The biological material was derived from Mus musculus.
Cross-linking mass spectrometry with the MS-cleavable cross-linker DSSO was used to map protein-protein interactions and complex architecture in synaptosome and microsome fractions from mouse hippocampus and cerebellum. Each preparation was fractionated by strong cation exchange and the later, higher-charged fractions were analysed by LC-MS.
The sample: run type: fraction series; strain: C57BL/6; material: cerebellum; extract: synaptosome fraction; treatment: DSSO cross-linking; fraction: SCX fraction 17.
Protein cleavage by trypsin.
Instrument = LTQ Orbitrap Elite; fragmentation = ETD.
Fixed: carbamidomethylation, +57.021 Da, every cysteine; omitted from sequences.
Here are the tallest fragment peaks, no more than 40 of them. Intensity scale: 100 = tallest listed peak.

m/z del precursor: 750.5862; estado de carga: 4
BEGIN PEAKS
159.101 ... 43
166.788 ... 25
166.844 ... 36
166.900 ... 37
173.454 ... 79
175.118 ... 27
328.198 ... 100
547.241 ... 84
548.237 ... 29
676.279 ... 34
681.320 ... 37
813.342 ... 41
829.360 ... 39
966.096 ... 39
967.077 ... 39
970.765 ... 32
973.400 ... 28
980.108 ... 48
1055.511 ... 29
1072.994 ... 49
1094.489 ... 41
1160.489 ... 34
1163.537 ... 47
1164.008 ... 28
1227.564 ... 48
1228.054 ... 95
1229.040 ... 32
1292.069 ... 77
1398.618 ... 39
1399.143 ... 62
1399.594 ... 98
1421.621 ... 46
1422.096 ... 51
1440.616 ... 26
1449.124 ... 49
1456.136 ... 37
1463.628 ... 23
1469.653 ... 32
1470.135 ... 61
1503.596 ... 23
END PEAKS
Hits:
- STLM[Oxidation]NTLFNTTFETEEASHHEECVR [90%]
Calculated monoisotopic mass: 2998.3073 Da | Error: +2.8 ppm | Matched intensity: 36% | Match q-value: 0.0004 | Source protein: Septin-8 (Septin8, Q8CHH9) | Location: 58-82 | Measured neutral mass: 2998.316 Da | Stretches of unproven order: T2-T6, L7-N9, T10-H19, C23-V24
Ions assigned:
175.118: y1+
829.360: y6+
159.101: z1+
547.241: z4+
676.279: z5+
813.342: z6+
973.400: z16++
1160.489: z19++
966.096: z24+++
681.320: c6+
1055.511: c9+
1094.489: c19++
1227.564: c21++
1292.069: c22++
1421.621: c24++